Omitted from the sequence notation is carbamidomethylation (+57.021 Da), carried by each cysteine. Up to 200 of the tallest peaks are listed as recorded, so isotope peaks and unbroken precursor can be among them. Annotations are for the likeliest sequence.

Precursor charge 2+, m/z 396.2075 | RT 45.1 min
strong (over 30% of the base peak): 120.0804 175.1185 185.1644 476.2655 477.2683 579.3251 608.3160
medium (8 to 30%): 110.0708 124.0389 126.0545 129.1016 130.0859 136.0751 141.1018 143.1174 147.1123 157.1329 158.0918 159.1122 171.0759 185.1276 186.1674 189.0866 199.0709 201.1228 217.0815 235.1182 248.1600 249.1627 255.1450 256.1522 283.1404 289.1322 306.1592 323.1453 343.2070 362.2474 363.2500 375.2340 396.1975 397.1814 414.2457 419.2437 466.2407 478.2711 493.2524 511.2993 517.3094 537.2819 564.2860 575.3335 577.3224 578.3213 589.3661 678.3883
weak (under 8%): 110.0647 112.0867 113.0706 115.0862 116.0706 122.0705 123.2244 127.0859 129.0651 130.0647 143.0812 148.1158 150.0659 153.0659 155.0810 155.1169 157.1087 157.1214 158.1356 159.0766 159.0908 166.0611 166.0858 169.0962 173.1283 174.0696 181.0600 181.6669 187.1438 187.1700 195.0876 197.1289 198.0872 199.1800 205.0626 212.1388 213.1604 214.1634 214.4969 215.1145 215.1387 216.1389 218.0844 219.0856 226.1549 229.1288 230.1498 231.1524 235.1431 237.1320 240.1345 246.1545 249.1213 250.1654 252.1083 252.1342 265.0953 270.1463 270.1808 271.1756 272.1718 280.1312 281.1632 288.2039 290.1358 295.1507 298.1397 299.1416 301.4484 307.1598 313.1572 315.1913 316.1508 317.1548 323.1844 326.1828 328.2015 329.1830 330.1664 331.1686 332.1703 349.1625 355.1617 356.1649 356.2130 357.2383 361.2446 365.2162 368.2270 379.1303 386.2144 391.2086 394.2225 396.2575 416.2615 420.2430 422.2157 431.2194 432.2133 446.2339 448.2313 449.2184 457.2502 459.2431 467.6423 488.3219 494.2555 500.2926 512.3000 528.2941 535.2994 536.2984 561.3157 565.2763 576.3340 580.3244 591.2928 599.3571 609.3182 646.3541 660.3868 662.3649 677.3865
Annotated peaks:
* 175.1185 = y1 +R
* 306.1592 = y2 +M
* 419.2437 = y3 +L
* 476.2655 = y4 +G
* 575.3335 = y5 +V
* 662.3649 = y6 +S
* 217.0815 = b2 +ES
* 316.1508 = b3 +V
* 157.1087 = y1-H2O
* 158.0918 = y1-NH3
* 289.1322 = y2-NH3
* 459.2431 = y4-NH3
* 199.0709 = b2-H2O
* 298.1397 = b3-H2O
* 355.1617 = b4-H2O
* 189.0866 = a2
* 270.1808 = VGL internal
* 112.0867 = R-NH3 immonium
* 290.1358 = y2-NH3 M+1
* 307.1598 = y2 M+1
* 420.2430 = y3 M+1
* 477.2683 = y4 M+1
* 478.2711 = y4 M+2
* 576.3340 = y5 M+1
Proposed peptide: ESVGLMR (near certain, 99%)
Calculated monoisotopic mass: 790.4007 Da
Intensity explained: 25%
Cleavages seen: 6 of 6
Source protein: F420-dependent glucose-6-phosphate dehydrogenase (fgd1, P9WNE1)
Organism: Mycobacterium tuberculosis
Residues the ladder does not order: none

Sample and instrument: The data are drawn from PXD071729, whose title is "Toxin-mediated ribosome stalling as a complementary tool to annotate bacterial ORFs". The sample originates from Mycobacterium tuberculosis H37Rv. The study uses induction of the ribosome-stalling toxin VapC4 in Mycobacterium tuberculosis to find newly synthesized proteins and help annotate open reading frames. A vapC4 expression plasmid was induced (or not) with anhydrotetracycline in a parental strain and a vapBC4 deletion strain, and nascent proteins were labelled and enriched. Protease for the digest: trypsin. Tandem mass spectra were obtained on Orbitrap Eclipse.